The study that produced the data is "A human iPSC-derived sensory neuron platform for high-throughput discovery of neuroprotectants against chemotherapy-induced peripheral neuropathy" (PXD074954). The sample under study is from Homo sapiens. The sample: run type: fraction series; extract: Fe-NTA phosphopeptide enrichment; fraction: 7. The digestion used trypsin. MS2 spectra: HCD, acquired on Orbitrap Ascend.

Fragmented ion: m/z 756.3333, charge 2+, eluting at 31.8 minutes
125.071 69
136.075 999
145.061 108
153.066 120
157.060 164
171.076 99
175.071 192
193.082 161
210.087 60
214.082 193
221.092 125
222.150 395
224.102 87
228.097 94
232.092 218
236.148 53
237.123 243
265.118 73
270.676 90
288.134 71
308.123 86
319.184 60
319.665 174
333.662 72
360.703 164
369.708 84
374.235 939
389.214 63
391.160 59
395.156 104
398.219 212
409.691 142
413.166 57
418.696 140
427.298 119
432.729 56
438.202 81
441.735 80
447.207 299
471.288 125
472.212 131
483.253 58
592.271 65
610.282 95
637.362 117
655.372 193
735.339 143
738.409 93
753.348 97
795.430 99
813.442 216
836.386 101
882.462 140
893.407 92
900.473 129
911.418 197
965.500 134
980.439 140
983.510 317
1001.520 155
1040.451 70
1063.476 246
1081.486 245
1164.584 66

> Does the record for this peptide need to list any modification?
Modified: yes (a TMTpro tag on the N-terminus and phosphorylation on S1).

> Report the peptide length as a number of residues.
12 residues long.

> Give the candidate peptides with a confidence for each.
(+304.21)-S(+79.97)PPSTGSTYGSS (prob. 0.99)

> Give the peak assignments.
136.08,immonium Y
175.07,y2-H2O
193.08,y2
232.09,y3-H2O
308.12,int YGS
395.16,y4-H2O
413.17,y4
471.29,b2-H3PO4
472.21,b1
655.37,b4-H3PO4
735.34,b4-H2O
753.35,b4
813.44,b6-H3PO4
836.39,b5-H2O
893.41,b6-H2O
900.47,b7-H3PO4
911.42,b6
980.44,b7-H2O
1001.52,b8-H3PO4
1040.45,y11
1081.49,b8-H2O
1164.58,b9-H3PO4

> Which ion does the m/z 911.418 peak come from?
Peak at m/z 911.418, assigned b6: the first 6 residues (SPPSTG), charge 1+.